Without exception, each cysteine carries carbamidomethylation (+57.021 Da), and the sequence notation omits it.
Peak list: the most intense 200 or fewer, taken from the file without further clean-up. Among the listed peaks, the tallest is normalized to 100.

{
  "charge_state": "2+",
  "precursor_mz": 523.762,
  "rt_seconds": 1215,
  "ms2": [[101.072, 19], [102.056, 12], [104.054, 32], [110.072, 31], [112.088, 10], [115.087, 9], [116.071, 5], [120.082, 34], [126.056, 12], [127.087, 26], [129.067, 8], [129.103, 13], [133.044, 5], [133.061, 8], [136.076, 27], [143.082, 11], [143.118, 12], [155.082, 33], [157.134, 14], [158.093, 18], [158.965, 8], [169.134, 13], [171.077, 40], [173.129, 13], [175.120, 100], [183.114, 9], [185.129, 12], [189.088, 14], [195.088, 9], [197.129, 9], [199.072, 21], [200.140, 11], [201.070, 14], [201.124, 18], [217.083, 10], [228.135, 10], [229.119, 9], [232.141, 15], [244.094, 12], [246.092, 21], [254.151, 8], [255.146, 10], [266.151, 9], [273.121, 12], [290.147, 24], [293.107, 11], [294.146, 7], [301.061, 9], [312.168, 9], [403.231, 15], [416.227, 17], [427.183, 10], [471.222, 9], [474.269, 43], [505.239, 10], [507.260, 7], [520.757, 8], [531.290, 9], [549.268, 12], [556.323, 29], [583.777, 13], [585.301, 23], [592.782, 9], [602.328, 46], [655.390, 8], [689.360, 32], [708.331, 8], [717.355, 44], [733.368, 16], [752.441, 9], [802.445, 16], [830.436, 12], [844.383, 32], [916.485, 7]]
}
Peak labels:
175.120: y1
290.147: y2
403.231: y3
474.269: y4
602.328: y5
717.355: y6
830.436: y7
217.083: b2
158.093: y1-17
273.121: y2-17
585.301: y5-17
199.072: b2-18
427.183: b4-18
102.056: a1
189.088: a2
101.072: imm Q
112.088: imm R-17
Ranking:
  ESLDQALDR, very high, 99%
Formula: C42H71N13O18
Monoisotopic mass: 1045.5040 Da
Matched intensity: 35%
Bond coverage: 7 of 8

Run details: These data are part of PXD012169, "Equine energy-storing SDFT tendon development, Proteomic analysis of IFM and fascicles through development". The sample derives from Equus caballus. The sample: material: superficial digital flexor tendon interfascicular matrix. The digesting enzyme was trypsin. Instrument | Q Exactive.